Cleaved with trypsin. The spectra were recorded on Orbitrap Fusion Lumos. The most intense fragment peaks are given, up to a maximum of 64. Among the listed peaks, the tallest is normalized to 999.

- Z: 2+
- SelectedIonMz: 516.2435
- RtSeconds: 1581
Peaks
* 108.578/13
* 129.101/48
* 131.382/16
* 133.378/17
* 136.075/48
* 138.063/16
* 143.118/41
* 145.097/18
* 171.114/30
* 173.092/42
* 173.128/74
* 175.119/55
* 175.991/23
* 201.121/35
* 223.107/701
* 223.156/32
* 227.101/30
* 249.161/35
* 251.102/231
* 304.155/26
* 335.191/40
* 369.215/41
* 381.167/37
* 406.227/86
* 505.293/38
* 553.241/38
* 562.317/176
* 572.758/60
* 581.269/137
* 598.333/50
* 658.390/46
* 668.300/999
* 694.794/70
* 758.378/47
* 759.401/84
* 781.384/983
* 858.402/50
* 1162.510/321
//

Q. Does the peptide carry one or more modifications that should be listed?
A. No.

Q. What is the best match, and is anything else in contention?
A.
1. SYISNYER	0.99

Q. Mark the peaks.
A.
175.12  y1
581.27  y4
668.30  y5
781.38  y6
251.10  b2
223.11  a2
173.13  int(IS-CO)
201.12  int(IS)
136.08  imm. Y

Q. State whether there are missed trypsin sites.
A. No site was missed.